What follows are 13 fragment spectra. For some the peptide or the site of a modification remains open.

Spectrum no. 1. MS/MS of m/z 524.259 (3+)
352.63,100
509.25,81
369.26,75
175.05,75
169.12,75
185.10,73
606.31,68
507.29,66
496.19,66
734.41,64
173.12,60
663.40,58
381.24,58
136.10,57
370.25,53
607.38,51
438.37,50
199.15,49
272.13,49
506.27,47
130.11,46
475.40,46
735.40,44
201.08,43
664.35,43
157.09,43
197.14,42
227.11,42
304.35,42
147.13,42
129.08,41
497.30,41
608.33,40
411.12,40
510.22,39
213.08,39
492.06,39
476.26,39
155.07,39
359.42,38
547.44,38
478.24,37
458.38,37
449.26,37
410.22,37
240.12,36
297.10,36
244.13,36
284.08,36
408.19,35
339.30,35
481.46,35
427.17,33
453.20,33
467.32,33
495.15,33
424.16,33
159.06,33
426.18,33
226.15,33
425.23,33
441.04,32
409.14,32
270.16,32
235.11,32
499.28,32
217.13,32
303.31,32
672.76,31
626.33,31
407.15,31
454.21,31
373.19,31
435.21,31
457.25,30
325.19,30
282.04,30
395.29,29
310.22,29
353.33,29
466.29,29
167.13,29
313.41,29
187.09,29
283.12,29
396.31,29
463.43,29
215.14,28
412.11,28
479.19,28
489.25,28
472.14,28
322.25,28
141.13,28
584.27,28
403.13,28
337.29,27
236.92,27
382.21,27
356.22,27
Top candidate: unassigned
Neutral mass: 1569.755 Da

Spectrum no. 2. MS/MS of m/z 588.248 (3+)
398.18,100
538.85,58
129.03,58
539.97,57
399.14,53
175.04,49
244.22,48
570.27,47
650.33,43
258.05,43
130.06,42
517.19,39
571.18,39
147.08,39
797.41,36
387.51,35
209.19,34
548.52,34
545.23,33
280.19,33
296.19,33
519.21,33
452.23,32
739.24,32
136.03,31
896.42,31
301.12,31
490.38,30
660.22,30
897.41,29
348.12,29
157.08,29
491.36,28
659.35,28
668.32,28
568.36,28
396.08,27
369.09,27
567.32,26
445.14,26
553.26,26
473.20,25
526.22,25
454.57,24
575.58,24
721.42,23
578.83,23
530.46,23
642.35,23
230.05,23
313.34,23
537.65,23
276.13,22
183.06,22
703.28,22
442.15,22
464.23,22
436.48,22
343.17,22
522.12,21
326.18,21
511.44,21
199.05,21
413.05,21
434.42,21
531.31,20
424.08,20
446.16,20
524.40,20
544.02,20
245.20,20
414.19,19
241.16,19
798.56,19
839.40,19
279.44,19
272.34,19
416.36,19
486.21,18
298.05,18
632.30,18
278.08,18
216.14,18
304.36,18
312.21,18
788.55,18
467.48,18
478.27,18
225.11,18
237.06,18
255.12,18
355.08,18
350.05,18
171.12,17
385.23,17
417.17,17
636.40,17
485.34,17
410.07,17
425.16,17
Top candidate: AHSPAEGASS[Phospho]ESSSPGPK, low, 45% / AHSPAEGAS[Phospho]SESSSPGPK, low, 40% / AHSPAEGASSES[Phospho]SSPGPK, very low, 5%
The site of the modification is ambiguous.
Species: Mus musculus | Neutral mass: 1761.722 Da
Ion assignments, assuming the first:
398.18,y4
244.22,y2
650.33,b7 or y13^2
147.08,y1
797.41,y17-H3PO4^2
209.19,b2
296.19,b3
301.12,y3
659.35,y7
721.42,b8
642.35,y7-NH3
464.23,b5
632.30,b7-H2O
788.55,y8
478.27,y9^2
485.34,y5

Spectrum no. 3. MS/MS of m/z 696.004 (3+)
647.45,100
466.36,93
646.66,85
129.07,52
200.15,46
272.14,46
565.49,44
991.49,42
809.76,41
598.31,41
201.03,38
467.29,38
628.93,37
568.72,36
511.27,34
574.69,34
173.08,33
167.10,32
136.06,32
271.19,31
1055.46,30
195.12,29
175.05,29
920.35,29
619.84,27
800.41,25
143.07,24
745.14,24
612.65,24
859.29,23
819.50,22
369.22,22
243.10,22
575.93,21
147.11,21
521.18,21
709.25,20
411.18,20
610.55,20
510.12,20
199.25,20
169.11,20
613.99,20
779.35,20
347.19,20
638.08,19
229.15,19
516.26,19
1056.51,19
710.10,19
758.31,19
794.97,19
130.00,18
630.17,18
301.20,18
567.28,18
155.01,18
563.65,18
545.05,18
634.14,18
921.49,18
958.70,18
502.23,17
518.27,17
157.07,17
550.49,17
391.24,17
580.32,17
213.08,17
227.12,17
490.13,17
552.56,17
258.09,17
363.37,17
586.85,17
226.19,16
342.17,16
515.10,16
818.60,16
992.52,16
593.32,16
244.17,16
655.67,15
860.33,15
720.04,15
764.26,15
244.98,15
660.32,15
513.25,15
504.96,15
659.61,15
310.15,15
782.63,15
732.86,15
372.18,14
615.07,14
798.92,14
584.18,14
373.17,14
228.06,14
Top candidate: no reliable match
Neutral mass: 2084.990 Da

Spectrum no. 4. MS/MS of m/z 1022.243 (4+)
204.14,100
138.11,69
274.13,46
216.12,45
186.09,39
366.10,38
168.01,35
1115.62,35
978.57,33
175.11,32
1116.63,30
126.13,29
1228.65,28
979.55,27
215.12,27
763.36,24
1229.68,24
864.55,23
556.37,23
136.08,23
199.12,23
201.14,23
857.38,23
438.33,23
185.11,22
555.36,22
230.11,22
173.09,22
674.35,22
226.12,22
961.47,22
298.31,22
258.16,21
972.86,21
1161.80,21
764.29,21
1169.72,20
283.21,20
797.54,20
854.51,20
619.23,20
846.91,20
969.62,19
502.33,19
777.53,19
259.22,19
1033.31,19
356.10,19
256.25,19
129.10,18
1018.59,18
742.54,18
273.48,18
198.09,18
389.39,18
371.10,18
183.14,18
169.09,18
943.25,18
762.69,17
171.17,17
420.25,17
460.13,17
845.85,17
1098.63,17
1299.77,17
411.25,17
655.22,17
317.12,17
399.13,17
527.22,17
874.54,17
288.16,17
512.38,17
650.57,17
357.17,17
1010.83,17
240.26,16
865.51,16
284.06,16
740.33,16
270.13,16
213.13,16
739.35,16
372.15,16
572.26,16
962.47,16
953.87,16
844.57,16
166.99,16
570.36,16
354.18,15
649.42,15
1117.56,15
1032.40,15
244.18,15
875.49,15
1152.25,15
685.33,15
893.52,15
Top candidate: unidentified
Neutral mass: 4084.943 Da

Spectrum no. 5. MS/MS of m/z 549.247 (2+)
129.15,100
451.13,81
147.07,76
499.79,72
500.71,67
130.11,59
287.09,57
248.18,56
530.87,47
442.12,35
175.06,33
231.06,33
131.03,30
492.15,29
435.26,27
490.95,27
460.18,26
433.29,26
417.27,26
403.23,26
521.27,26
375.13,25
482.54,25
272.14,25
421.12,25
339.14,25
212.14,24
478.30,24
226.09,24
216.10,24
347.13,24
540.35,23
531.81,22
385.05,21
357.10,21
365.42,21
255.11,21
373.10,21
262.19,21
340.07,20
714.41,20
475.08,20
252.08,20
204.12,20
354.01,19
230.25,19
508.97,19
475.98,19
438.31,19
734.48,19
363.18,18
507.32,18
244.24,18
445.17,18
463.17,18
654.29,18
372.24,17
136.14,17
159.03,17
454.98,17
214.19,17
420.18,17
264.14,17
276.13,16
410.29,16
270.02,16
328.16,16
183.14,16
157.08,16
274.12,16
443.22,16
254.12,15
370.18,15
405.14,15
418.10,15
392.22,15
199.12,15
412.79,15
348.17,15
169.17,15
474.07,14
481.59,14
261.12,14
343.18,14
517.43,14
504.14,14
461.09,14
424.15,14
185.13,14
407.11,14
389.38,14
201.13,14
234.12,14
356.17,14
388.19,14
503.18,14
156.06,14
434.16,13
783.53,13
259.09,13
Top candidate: unidentified
Neutral mass: 1096.479 Da

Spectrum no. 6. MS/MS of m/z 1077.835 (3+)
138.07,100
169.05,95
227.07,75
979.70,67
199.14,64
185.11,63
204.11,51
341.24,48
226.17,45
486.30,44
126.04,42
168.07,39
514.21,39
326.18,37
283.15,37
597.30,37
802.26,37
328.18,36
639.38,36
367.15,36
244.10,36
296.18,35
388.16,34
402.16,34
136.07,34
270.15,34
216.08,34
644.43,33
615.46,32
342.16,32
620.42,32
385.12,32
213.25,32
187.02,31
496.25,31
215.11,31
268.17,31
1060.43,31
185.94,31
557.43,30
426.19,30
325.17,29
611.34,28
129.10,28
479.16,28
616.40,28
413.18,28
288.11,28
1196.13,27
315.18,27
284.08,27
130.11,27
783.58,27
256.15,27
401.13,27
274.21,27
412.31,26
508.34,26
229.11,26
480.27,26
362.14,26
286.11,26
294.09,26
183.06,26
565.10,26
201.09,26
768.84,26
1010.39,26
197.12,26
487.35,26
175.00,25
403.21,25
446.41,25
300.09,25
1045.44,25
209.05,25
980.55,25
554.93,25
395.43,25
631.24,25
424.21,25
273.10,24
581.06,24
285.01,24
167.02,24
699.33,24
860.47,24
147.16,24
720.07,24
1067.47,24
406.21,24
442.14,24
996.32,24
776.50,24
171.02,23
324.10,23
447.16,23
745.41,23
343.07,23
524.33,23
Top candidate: no peptide assigned
Neutral mass: 3230.483 Da

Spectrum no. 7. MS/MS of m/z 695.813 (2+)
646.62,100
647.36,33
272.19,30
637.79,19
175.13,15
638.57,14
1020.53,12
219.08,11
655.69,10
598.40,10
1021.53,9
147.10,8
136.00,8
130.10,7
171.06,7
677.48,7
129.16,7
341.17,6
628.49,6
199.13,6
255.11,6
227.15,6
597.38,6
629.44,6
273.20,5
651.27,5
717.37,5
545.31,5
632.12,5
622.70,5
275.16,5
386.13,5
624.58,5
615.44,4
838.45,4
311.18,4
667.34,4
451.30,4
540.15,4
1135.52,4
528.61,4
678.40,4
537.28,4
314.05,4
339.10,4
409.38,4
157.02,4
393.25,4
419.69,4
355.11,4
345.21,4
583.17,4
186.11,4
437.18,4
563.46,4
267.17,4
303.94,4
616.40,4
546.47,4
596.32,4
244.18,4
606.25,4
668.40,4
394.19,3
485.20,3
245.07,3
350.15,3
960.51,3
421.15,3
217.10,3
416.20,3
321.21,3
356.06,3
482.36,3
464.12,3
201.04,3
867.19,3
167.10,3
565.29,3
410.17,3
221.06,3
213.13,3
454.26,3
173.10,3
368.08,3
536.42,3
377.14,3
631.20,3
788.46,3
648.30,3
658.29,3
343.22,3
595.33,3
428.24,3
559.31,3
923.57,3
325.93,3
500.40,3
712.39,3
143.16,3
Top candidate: RDSTYSQLS[Phospho]PR via the M+1 peak, high, 98%
Formula: C54H89N18O23P | Bonds covered: 2 of 10 | Species: Mus musculus | Neutral mass: 1389.611 Da (M+1 peak) | Residues the ladder does not order: R1-Q7, L8-P10
Ion assignments:
646.62,precursor-H3PO4^2
272.19,y2 or b2
175.13,y1
1020.53,y9-H3PO4 or b9-H3PO4
136.00,imm(Y)
129.16,a1
838.45,b7
1135.52,y10-H3PO4
244.18,a2
606.25,b5-NH3
421.15,y3-H2O
454.26,y4-H3PO4

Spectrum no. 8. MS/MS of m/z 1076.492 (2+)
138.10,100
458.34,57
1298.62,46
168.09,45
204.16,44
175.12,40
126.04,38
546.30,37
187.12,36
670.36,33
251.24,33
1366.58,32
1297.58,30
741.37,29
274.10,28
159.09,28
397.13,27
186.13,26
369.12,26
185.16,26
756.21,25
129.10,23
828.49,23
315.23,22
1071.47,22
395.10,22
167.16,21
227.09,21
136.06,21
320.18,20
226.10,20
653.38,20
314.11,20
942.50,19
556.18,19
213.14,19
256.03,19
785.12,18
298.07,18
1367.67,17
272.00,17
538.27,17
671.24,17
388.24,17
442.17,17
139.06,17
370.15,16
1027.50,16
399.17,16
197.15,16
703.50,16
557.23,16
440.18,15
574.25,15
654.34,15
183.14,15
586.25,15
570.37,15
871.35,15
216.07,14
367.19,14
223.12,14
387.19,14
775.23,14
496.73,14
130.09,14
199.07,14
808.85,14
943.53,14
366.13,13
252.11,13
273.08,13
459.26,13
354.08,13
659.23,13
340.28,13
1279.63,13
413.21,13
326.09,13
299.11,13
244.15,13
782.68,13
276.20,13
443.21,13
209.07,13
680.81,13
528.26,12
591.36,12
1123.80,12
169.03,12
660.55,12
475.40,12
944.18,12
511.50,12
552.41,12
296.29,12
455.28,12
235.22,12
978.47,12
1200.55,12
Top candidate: no confident match
Neutral mass: 2150.969 Da

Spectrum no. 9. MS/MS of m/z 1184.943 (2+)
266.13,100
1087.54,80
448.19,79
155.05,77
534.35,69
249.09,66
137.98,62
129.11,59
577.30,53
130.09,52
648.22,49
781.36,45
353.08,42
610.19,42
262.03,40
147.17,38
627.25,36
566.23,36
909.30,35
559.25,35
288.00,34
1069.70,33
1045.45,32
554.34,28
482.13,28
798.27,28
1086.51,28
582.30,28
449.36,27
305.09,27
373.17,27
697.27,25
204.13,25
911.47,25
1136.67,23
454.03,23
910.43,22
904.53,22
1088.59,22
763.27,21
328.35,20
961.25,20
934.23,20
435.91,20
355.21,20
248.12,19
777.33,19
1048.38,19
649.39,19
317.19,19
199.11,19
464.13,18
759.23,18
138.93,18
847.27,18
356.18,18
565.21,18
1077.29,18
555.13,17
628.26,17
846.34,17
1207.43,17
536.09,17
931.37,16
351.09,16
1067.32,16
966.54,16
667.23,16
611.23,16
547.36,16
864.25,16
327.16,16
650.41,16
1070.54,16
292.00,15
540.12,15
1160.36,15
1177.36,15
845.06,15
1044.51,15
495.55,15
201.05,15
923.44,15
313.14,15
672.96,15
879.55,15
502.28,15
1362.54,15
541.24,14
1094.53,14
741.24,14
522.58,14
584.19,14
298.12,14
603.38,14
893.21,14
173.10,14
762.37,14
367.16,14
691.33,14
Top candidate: HQSEQGNQGQES[Phospho]DSEAEGEDK, medium, 70% / HQSEQGNQGQESDS[Phospho]EAEGEDK, very low, 25%
The site of the modification is ambiguous.
Species: Mus musculus | Neutral mass: 2367.871 Da
Ion assignments, assuming the first:
266.13,b2
448.19,y4
249.09,b2-NH3
129.11,y1-H2O
577.30,y5
648.22,y6
781.36,b7
353.08,b3
610.19,b5
262.03,y2
147.17,y1
909.30,b8
482.13,b4
582.30,a5
449.36,y4 iso1
910.43,b8 iso1
763.27,b7-H2O
248.12,b2-H2O
777.33,y7
1048.38,y10-H3PO4
649.39,y6 iso1
464.13,b4-H2O
759.23,y7-H2O
847.27,y8-NH3
667.23,b6
611.23,b5 iso1
864.25,y8
1177.36,y11-H3PO4
1362.54,y13-H3PO4
1094.53,b10

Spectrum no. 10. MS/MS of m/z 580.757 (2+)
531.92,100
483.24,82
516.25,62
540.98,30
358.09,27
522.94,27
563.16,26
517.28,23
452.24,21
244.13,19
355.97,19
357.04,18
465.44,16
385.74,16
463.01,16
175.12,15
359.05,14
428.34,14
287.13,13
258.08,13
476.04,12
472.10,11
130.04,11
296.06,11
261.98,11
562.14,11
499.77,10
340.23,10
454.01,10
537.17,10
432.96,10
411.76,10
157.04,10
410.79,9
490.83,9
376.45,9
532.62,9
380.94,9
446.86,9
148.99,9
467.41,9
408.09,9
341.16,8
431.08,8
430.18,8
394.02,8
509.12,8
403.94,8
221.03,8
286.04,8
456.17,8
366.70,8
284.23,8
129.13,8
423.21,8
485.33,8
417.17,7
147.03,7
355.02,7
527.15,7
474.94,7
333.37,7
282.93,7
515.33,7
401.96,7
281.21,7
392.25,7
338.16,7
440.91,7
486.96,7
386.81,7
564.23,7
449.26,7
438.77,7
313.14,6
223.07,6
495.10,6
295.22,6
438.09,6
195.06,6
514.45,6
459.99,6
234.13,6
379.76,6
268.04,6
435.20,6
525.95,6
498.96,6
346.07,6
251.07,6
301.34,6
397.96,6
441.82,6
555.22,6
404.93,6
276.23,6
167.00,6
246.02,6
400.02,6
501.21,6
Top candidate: RNSSSSLS[Phospho]SR, very low, 35% / RNSSSSLSS[Phospho]R, very low, 35% / RNSSSS[Phospho]LSSR, very low, 15% / RNSSS[Phospho]SLSSR, very low, 10%
The site of the modification is ambiguous.
Species: Mus musculus | Neutral mass: 1159.499 Da
Ion assignments, assuming the first:
531.92,precursor-H3PO4^2
358.09,b3
175.12,y1
261.98,y2
157.04,y1-H2O
417.17,a4

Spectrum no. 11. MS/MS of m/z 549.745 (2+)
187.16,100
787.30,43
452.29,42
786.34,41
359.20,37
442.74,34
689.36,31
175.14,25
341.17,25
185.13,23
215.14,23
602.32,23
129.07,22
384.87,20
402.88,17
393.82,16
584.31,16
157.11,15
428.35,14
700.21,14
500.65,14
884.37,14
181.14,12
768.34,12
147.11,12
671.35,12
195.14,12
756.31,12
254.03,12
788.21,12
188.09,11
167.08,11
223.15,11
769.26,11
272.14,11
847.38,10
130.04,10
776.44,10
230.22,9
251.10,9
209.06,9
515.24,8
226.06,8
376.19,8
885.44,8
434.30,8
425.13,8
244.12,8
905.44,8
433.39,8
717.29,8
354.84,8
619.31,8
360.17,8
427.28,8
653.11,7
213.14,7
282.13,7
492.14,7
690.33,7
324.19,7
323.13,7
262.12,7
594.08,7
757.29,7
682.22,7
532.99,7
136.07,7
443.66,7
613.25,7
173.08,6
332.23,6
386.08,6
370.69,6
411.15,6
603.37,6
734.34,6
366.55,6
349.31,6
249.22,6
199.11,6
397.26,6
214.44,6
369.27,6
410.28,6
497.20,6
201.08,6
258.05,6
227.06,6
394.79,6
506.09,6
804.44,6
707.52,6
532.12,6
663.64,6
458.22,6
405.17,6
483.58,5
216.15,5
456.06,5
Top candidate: TLPSSSS[Phospho]PSR, fairly high, 95%
Formula: C41H72N13O20P | Bonds covered: 7 of 9 | Species: Mus musculus | Neutral mass: 1097.475 Da | Residues the ladder does not order: T1-L2, S6-S7
Ion assignments:
187.16,a2
787.30,y7
786.34,y8-H3PO4
359.20,y3
442.74,y8^2
689.36,y7-H3PO4
175.14,y1
341.17,y3-H2O
215.14,b2
602.32,y6-H3PO4
157.11,y1-H2O
700.21,y6
884.37,y8
788.21,y7 iso1
515.24,y5-H3PO4
885.44,y8 iso1
244.12,y2-H2O
360.17,y3 iso1
690.33,y7-H3PO4 iso1
262.12,y2
682.22,y6-H2O
613.25,y5
603.37,y6-H3PO4 iso1
458.22,a5

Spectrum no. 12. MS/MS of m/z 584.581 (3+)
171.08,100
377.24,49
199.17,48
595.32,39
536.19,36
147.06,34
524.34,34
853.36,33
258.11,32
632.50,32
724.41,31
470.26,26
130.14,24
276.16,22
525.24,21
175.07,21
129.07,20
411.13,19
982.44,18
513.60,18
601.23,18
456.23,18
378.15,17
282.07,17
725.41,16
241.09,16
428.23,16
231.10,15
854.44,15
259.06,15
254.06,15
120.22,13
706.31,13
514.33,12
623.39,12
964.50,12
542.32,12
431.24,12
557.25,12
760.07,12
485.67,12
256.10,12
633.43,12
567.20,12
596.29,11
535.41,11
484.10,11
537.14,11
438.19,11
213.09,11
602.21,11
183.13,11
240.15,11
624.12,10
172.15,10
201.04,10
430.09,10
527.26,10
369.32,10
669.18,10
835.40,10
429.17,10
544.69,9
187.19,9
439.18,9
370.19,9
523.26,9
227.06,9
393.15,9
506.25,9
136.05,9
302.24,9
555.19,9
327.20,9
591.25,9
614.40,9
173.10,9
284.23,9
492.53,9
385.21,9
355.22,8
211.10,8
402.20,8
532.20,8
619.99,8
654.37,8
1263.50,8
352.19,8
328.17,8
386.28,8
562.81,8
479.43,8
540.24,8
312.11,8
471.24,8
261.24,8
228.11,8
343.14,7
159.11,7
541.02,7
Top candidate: VVSS[Phospho]TSEEEEAFTEK, low, 40% / VVS[Phospho]STSEEEEAFTEK, very low, 25% / VVSST[Phospho]SEEEEAFTEK, very low, 20% / VVSSTS[Phospho]EEEEAFTEK, very low, 15%
The site of the modification is ambiguous.
Species: Mus musculus | Neutral mass: 1750.721 Da
Ion assignments, assuming the first:
171.08,a2
377.24,y3
199.17,b2
595.32,y5
536.19,b5-H2O
147.06,y1
524.34,y4
853.36,y7
258.11,a3
724.41,y6
130.14,y1-NH3
276.16,y2
129.07,y1-H2O
982.44,y8
456.23,b5-H3PO4
378.15,y3 iso1
725.41,y6 iso1
854.44,y7 iso1
120.22,imm(F)
706.31,y6-H2O
596.29,y5 iso1
537.14,b5-H2O iso1
355.22,b4-H3PO4

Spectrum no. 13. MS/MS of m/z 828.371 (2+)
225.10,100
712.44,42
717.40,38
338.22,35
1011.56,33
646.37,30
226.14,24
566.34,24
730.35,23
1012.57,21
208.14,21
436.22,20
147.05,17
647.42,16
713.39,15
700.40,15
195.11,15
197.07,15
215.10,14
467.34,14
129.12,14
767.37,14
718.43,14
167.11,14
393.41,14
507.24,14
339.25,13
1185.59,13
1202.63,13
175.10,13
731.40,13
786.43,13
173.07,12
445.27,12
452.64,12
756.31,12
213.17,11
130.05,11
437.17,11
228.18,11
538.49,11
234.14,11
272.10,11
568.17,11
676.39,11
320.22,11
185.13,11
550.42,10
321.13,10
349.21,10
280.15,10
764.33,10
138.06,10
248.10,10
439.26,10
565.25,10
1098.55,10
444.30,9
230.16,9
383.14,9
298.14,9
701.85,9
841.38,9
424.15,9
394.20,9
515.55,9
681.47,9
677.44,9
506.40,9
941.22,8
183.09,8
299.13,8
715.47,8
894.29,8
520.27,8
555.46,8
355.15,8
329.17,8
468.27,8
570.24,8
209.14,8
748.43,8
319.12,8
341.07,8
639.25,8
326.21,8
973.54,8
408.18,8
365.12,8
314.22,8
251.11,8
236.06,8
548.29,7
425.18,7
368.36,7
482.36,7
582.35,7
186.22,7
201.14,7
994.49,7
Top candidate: SHLETMGSS[Phospho]PLSTTK, medium, 70% / SHLETMGS[Phospho]SPLSTTK, very low, 25%
The site of the modification is ambiguous.
Species: Mus musculus | Neutral mass: 1654.727 Da
Ion assignments, assuming the first:
225.10,b2
338.22,b3
646.37,y6
436.22,y4
147.05,y1
647.42,y6 iso1
197.07,a2
467.34,b4
129.12,y1-H2O
756.31,b7
568.17,b5
320.22,b3-H2O
349.21,y3
248.10,y2
439.26,a4
230.16,y2-H2O
715.47,y7-H3PO4

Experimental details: Source organism: Mus musculus. Data were collected on Orbitrap Fusion Lumos. Fragments were measured at unit resolution, so match them within 0.5 m/z.